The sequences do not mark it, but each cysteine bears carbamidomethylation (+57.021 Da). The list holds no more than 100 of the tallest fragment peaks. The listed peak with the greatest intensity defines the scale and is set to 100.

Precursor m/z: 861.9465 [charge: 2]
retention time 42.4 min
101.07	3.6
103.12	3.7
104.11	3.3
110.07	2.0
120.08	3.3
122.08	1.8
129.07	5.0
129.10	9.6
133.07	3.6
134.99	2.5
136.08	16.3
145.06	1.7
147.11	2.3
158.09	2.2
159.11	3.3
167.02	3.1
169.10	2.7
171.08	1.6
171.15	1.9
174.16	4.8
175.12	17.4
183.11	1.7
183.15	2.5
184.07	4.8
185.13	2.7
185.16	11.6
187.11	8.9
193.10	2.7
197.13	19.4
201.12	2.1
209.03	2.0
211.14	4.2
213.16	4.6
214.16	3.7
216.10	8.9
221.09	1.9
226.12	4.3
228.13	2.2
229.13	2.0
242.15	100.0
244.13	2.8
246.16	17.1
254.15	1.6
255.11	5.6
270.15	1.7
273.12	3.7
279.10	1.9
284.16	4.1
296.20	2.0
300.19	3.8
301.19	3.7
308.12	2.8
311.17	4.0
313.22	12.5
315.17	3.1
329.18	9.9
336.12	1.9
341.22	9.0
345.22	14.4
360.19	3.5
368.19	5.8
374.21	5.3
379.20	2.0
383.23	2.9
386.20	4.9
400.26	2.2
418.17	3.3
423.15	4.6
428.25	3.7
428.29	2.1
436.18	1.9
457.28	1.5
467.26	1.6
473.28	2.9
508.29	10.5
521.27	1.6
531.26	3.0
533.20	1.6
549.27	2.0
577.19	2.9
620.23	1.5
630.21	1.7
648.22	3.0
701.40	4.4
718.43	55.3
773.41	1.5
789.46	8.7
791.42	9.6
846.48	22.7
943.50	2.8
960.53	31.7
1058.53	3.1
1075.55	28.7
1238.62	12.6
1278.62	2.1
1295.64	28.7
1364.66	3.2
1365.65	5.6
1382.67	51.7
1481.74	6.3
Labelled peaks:
a2: 101.07
b2: 129.07
imm(Y): 136.08
SG internal: 145.06
y1-17: 158.09
VS-28 internal: 159.11
AP internal: 169.10
y1: 175.12
PL-28 internal: 183.15
AL internal: 185.13
LV-28 internal: 185.16
VS internal: 187.11
GY-28 internal: 193.10
PL internal: 211.14
LV internal: 213.16
a3: 214.16
GY internal: 221.09
GAP internal: 226.12
y2-17: 229.13
b3: 242.15
VSG internal: 244.13
y2: 246.16
YD internal: 279.10
LVS internal: 300.19
SGY internal: 308.12
a4: 313.22
GYD internal: 336.12
b4: 341.22
y3: 345.22
PLY internal: 374.21
a5: 400.26
SGYD internal: 423.15
b5: 428.25
b6-18: 467.26
PLYV internal: 473.28
y4: 508.29
y6-17: 701.40
y6: 718.43
y7: 789.46
y8: 846.48
y9-17: 943.50
y9: 960.53
y10-17: 1058.53
y10: 1075.55
y11: 1238.62
y12-17: 1278.62
y12: 1295.64
y13-18: 1364.66
y13-17: 1365.65
y13: 1382.67
y14: 1481.74
Assignment: GALVSGYDNGAPLYVAR (prob. 0.99)
Precursor mass error: +2.8 ppm | Intensity explained: 76% | Backbone bonds with an ion: 14 of 16 | Stretches of unproven order: G1-A2, P12-L13

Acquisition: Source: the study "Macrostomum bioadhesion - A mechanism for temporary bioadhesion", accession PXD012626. The sample is from Macrostomum lignano. Recorded for this sample: strain: DV1. Proteins were proteolysed with trypsin. Instrument: Q Exactive; fragmentation: HCD.